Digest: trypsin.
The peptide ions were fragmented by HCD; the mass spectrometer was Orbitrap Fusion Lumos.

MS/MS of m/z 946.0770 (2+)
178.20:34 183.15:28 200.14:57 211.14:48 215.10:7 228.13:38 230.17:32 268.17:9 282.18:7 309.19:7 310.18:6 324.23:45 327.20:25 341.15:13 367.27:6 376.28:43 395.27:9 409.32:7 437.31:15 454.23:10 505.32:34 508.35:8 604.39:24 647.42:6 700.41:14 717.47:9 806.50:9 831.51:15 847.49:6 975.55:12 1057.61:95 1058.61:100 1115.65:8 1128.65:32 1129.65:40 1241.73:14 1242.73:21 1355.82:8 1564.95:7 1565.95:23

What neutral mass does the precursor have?
Applying (m/z − 1.00728) × 2 yields 1890.139 Da.

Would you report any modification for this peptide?
Yes. On the peptide: a TMT 6/10/11-plex tag on K15.

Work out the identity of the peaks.
y1 +K[TMT6plex] at 376.28, y2 +E at 505.32, y3 +V at 604.39, y4 +L at 717.47, y5 +N at 831.51, y7 +PE at 1057.61, y8 +A at 1128.65, y9 +L at 1241.73, y12 +PLL at 1564.95, b2 +NL at 228.13, b3 +V at 327.20, b3-H2O at 309.19, b3-NH3 at 310.18, a2 at 200.14, int. PL-CO at 183.15, int. PL at 211.14, int. LAP at 282.18, int. PLL at 324.23, int. PEN at 341.15, int. LLAP at 395.27, int. PLLL at 437.31, int. PENL at 454.23, int. PLLLA at 508.35, whole tag at 230.17, y7 iso1 at 1058.61, y8 iso1 at 1129.65, y9 iso1 at 1242.73

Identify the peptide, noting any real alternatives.
  NLVPLLLAPENLVEK[TMT6plex] 0.99

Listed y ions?
y1, y2, y3, y4, y5, y7, y8, y9 and y12.

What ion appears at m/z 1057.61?
That's y7 at m/z 1057.61, in other words the last 7 residues (PENLVEK), charge 1+.